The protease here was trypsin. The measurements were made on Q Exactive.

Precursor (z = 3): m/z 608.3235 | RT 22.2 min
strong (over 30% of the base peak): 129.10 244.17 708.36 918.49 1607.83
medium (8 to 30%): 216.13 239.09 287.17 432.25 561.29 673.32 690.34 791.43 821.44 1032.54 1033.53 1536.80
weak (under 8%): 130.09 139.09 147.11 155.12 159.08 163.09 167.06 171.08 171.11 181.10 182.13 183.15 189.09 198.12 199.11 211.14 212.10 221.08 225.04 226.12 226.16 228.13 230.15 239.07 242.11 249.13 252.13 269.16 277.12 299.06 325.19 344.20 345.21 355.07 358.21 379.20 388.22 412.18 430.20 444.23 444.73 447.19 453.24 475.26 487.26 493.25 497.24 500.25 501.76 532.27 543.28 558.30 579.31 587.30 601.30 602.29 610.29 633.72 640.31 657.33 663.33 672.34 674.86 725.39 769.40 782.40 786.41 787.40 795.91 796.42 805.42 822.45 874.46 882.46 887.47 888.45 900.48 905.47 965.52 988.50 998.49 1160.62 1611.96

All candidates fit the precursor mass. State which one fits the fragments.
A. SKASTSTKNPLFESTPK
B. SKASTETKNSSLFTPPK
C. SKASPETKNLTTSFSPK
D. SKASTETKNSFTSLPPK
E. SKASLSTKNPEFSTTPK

SKASTSTKNPLFESTPK, labeled A. Matched ions (b and y): 23 for A, 10 for B, 8 for C, 10 for D and 8 for E.

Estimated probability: 0.99
Marked peaks: 147.11 y1, 244.17 y2, 345.21 y3, 432.25 y4, 561.29 y5, 708.36 y6, 821.44 y7, 918.49 y8, 1032.54 y9, 1160.62 y10, 674.86 y12++, 725.39 y13++, 1536.80 y14, 1607.83 y15, 579.31 y16+++, 216.13 b2, 287.17 b3, 475.26 b5, 663.33 b7, 791.43 b8, 905.47 b9, 453.24 b9++, 501.76 b10++, 558.30 b11++, 129.10 y1-H2O, 130.09 y1-NH3, 226.16 y2-H2O, 543.28 y5-H2O, 690.34 y6-H2O, 900.48 y8-H2O, 795.91 y15-NH3++, 198.12 b2-H2O, 199.11 b2-NH3, 269.16 b3-H2O, 887.47 b9-H2O, 888.45 b9-NH3, 444.23 b9-H2O++, 444.73 b9-NH3++, 493.25 b10-NH3++, 159.08 internal-AS, 171.08 internal-ST-H2O, 183.15 internal-PL-CO, 189.09 internal-ST, 211.14 internal-PL, 212.10 internal-NP, 230.15 internal-TK, 249.13 internal-FE-CO, 277.12 internal-FE, 325.19 internal-NPL, 344.20 internal-TKN, 358.21 internal-PLF, 388.22 internal-KAST, 487.26 internal-PLFE